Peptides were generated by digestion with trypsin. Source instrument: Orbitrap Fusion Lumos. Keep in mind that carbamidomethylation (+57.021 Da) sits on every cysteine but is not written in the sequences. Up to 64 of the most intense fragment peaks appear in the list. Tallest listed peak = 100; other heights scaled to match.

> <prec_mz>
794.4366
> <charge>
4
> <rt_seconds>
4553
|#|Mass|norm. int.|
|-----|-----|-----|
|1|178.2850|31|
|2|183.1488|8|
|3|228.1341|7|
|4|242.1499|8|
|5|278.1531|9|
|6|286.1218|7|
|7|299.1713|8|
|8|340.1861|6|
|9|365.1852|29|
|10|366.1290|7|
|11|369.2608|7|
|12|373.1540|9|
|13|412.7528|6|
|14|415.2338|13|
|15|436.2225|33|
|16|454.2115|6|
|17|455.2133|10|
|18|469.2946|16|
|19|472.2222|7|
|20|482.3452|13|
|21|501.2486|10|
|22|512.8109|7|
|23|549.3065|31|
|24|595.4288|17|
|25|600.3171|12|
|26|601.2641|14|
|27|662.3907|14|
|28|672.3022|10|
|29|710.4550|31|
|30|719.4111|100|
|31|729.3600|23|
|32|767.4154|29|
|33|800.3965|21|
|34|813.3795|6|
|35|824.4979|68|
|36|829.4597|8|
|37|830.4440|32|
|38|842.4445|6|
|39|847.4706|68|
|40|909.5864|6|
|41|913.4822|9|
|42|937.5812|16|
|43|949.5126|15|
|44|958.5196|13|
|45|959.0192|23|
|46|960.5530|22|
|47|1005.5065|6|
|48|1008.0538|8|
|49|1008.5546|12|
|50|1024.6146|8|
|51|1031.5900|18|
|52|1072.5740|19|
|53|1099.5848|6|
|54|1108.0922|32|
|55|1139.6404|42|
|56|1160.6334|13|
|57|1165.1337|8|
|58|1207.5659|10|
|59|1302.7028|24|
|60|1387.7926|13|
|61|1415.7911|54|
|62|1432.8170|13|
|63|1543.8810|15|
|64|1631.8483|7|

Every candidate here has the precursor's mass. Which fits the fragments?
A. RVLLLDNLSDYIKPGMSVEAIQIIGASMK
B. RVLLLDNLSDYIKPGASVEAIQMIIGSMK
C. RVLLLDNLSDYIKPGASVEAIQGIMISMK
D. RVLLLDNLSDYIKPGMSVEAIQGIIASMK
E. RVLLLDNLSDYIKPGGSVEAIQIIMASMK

RVLLLDNLSDYIKPGMSVEAIQGIIASMK, listed as D. Ion types: b and y; matched: 27 for A, 17 for B, 17 for C, 29 for D and 18 for E.

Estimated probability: 99%
Peak identities: 228.13 [int. NL] | 242.15 [int. IQ] | 278.15 [y2] | 286.12 [int. PGM] | 299.17 [int. IQG] | 365.19 [y3] | 366.13 [int. SDY] | 369.26 [b3] | 373.15 [int. PGMS] | 412.75 [b7++] | 415.23 [y8-H2O++] | 436.22 [y4] | 469.29 [b8++] | 472.22 [int. PGMSV] | 482.35 [b4] | 512.81 [b9++] | 549.31 [y5] | 595.43 [b5] | 601.26 [int. PGMSVE] | 662.39 [y6] | 710.46 [b6] | 719.41 [y7] | 824.50 [b7] | 829.46 [y8-H2O] | 830.44 [y8-NH3] | 847.47 [y8] | 909.59 [a8] | 937.58 [b8] | 949.51 [b17-H2O++] | 958.52 [b17++] | 959.02 [b17++ 13C] | 960.55 [y9] | 1008.05 [b18++] | 1008.55 [b18++ 13C] | 1024.61 [b9] | 1031.59 [y10] | 1072.57 [b19++] | 1099.58 [b20-NH3++] | 1108.09 [b20++] | 1139.64 [b10] | 1160.63 [y11] | 1302.70 [b11] | 1387.79 [a12] | 1415.79 [b12] | 1543.88 [b13] | 1631.85 [y16]